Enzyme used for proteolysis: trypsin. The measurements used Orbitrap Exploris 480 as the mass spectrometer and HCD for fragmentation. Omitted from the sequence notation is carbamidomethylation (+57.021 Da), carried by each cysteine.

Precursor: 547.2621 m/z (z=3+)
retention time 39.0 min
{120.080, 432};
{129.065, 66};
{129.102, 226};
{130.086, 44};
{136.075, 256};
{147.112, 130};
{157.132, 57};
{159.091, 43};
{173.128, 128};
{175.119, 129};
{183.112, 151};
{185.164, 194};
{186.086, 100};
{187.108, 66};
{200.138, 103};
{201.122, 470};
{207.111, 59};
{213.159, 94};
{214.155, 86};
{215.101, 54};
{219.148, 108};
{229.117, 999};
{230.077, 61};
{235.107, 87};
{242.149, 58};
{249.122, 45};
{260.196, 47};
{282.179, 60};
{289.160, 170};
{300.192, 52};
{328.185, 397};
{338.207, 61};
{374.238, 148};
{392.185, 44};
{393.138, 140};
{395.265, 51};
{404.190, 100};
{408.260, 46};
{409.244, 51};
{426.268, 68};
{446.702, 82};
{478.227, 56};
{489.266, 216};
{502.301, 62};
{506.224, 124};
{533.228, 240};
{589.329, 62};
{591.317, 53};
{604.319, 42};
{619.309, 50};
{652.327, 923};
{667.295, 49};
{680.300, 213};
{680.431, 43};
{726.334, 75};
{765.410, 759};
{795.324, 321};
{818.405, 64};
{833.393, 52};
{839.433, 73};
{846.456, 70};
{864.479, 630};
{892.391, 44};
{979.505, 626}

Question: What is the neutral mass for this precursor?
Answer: Take the m/z, subtract 1.00728, multiply what remains by 3, and you get 1638.764 Da.

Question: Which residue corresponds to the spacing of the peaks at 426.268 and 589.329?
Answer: The two peaks differ by 163.061; this matches tyrosine (Y), residue mass 163.063.

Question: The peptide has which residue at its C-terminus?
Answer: Residue: arginine (R).

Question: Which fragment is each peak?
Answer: 175.119 y1, 289.160 y2, 404.190 y3, 533.228 y4, 680.300 y5, 795.324 y6, 242.149 b2, 426.268 b4, 589.329 b5, 338.207 b3-NH3, 408.260 b4-H2O, 409.244 b4-NH3, 214.155 a2, 120.080 Imm-F, 136.075 Imm-Y

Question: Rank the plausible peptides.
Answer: QILAYAGQDFEDNR [0.99]

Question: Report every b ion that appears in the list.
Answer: b2, b4 and b5.